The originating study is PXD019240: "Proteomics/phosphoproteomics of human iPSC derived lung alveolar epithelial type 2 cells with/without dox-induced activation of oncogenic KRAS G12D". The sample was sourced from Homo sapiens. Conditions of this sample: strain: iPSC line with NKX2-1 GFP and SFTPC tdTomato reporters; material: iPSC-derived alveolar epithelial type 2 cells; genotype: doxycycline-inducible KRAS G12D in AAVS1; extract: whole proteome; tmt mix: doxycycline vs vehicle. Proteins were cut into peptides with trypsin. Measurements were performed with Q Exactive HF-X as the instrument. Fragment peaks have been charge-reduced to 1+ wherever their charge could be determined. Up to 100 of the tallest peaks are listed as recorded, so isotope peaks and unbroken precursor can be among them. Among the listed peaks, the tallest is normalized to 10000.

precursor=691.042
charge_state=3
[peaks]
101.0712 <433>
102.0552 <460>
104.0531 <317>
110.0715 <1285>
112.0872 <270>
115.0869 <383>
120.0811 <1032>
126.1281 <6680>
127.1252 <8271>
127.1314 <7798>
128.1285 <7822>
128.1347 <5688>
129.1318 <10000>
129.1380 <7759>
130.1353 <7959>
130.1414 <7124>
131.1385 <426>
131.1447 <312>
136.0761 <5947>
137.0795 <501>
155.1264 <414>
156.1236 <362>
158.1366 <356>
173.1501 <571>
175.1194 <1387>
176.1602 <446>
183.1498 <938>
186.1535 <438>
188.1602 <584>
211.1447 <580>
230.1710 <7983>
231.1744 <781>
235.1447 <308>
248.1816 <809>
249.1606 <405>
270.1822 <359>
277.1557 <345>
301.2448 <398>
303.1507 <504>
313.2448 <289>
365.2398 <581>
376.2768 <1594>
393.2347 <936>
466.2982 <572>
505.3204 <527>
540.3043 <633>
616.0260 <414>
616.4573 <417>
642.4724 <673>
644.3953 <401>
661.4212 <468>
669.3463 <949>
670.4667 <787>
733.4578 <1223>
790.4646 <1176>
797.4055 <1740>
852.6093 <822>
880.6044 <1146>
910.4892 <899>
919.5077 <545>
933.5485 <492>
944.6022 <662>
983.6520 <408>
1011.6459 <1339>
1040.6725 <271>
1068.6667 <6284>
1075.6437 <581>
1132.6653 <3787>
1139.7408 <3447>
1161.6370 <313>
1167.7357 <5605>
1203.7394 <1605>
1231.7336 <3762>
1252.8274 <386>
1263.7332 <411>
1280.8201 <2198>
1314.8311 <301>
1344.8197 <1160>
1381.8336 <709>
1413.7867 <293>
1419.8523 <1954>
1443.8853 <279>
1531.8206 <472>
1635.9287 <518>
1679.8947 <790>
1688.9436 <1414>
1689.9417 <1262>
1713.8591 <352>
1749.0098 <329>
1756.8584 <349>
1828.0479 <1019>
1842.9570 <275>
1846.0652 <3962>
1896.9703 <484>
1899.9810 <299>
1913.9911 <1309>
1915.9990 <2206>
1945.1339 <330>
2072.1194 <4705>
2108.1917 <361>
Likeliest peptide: [TMT6plex]-YFEQLLEEEREK[TMT6plex]
Confidence in the match: very strong
Modified residues: a TMT 6/10/11-plex tag on the N-terminus and a TMT 6/10/11-plex tag on K12
Elemental formula: C88[13C]8H149N19[15N]2O29
Monoisotopic mass: 2070.1039 Da
Intensity explained: 57%
Precursor neutral mass: 2070.104 Da
Residues the ladder does not order: L6-E7
Marked peaks: 101.0712 imm Q, 102.0552 imm E, 112.0872 imm R-NH3, 120.0811 imm F, 126.1281 reporter, 127.1252 reporter, 127.1314 reporter, 128.1285 reporter, 128.1347 reporter, 129.1318 reporter, 129.1380 reporter, 130.1353 reporter, 130.1414 reporter, 131.1385 reporter, 131.1447 reporter, 136.0761 imm Y, 137.0795 imm Y iso1, 230.1710 intact tag, 231.1744 intact tag iso1, 365.2398 a1, 376.2768 y1, 393.2347 b1, 505.3204 y2, 540.3043 b2, 644.3953 y3-NH3, 661.4212 y3, 669.3463 b3, 790.4646 y4, 797.4055 b4, 910.4892 b5, 919.5077 y5, 1161.6370 y7, 1531.8206 y10